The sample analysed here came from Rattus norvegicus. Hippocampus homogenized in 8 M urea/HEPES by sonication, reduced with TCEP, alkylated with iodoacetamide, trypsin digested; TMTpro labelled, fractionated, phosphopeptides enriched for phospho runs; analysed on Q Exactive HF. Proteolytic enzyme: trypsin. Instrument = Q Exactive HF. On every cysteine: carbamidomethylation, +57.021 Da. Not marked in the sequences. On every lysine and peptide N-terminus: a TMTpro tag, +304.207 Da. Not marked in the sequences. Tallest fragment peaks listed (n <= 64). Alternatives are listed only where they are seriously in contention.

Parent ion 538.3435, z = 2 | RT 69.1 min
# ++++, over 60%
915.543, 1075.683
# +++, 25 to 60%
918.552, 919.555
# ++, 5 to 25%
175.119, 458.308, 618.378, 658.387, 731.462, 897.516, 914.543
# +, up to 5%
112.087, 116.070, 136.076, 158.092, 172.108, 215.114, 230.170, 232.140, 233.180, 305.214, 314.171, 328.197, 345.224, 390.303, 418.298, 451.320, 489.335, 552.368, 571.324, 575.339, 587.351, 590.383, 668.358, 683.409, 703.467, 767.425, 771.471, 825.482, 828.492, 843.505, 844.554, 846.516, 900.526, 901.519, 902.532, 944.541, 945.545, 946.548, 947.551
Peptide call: LAELIGR [99%]
Mods: only the fixed ones | Calculated mass: 1074.6722 Da | Precursor mass error: +0.2 ppm | Intensity explained: 43% | Cleavages seen: 6 of 6 | Protein: N-terminal EF-hand calcium-binding protein 2 (Necab2, F1LQY6) | Residues: 258-264 | Observed mass: 1074.672 Da | Order not shown by the fragments: none
Assignments: 1075.683 = parent, 618.378 = b3, 731.462 = b4, 175.119 = y1, 458.308 = y4, 658.387 = y6, 418.298 = b1, 158.092 = y1-NH3, 215.114 = y2-NH3, 489.335 = b2, 305.214 = cleaved tag, 232.140 = y2, 328.197 = y3-NH3, 112.087 = Imm-R-NH3, 345.224 = y3, 587.351 = y5, 390.303 = a1, 703.467 = a4, 590.383 = a3